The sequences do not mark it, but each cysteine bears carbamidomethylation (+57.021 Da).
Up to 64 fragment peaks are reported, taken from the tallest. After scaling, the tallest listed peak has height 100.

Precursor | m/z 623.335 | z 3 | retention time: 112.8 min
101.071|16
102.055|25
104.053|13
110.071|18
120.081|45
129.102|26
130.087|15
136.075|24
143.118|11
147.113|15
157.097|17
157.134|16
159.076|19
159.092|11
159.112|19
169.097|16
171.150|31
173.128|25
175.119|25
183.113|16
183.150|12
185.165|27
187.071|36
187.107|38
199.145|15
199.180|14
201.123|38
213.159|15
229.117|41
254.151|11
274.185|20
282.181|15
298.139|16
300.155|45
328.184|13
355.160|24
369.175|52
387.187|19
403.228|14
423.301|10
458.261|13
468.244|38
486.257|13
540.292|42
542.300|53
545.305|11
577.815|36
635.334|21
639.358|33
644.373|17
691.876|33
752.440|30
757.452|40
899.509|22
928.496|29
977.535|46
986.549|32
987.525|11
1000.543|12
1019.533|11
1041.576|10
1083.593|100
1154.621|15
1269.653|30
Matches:
- ADLSVIDAPSFLVHEVR, probability 99%
Formula: C84H134N22O26 | Calculated monoisotopic mass: 1866.9840 Da | Bond coverage: 15 of 16 | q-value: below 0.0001
What each peak is:
101.071|16 = ?
102.055|25 = imm E
104.053|13 = ?
110.071|18 = imm H
120.081|45 = imm F
129.102|26 = ?
130.087|15 = ?
136.075|24 = ?
143.118|11 = ?
147.113|15 = ?
157.097|17 = ?
157.134|16 = ?
159.076|19 = a2
159.092|11 = ?
159.112|19 = internal SV-CO
169.097|16 = internal AP
171.150|31 = ?
173.128|25 = internal LS-CO
175.119|25 = y1
183.113|16 = internal LS-H2O
183.150|12 = ?
185.165|27 = internal VI-CO
187.071|36 = b2
187.107|38 = internal SV
199.145|15 = ?
199.180|14 = ?
201.123|38 = internal LS
213.159|15 = internal VI
229.117|41 = internal DL
254.151|11 = ?
274.185|20 = y2
282.181|15 = ?
298.139|16 = ?
300.155|45 = b3
328.184|13 = internal VID
355.160|24 = ?
369.175|52 = b4-H2O
387.187|19 = b4
403.228|14 = y3
423.301|10 = ?
458.261|13 = a5
468.244|38 = b5-H2O
486.257|13 = b5
540.292|42 = y4
542.300|53 = y9(2+)
545.305|11 = ?
577.815|36 = y10(2+)
635.334|21 = y11(2+)
639.358|33 = y5
644.373|17 = ?
691.876|33 = y12(2+)
752.440|30 = y6
757.452|40 = ?
899.509|22 = y7
928.496|29 = ?
977.535|46 = ?
986.549|32 = y8
987.525|11 = ?
1000.543|12 = ?
1019.533|11 = ?
1041.576|10 = ?
1083.593|100 = y9
1154.621|15 = y10
1269.653|30 = y11
Another precursor seems to contribute: GVIGYLVEGLAR, charge 2, m/z 623.86; its peaks: b2 157.097, y5 545.305, y6 644.373, y7 757.452, y9 977.535

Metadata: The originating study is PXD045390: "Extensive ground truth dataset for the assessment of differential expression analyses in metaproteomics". The peptides result from digestion with trypsin. Acquisition: HCD on Orbitrap Exploris 480.